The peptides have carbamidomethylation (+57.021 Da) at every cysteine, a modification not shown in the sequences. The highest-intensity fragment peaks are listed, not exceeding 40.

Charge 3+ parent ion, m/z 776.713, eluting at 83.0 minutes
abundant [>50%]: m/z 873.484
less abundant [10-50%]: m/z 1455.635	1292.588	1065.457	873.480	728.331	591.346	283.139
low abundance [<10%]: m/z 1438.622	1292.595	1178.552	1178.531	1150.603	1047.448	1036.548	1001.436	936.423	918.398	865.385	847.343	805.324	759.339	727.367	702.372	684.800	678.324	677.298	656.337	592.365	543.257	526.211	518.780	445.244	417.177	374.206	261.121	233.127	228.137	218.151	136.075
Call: LPEW(+3.99)M(+15.99)TSAELNYPGQPYLAK
Certainty: 0.35
Close rivals: something unlisted [0.65]
Fragment matches:
| m/z | ion |
|---|---|
| 136.075 | imm. Y |
| 218.151 | y2 |
| 228.137 | int. LN |
| 233.127 | int. YP-CO |
| 261.121 | int. YP |
| 283.139 | int. PGQ |
| 374.206 | int. PYL |
| 417.177 | int. PEW(+3.99) |
| 445.244 | int. PYLA |
| 518.780 | y9²⁺ |
| 543.257 | int. PGQPY |
| 591.346 | y5 |
| 656.337 | int. PGQPYL |
| 677.298 | b5 |
| 702.372 | y6-NH3 |
| 865.385 | b7 |
| 873.484 | y8 |
| 918.398 | b8-H2O |
| 936.423 | b8 |
| 1036.548 | y9 |
| 1047.448 | b9-H2O |
| 1065.457 | b9 |
| 1150.603 | y10 |
| 1178.531 | b10 |
| 1292.588 | b11 |
| 1438.622 | b12-NH3 |
| 1455.635 | b12 |

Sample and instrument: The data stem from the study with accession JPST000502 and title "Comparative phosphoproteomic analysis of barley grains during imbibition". The sample: organism: Hordeum vulgare; strain: Golden Promise; material: embryo; extract: phosphopeptide enrichment (HAMMOC, titania). Proteins were subjected to digestion with trypsin. Which instrument? TripleTOF 5600.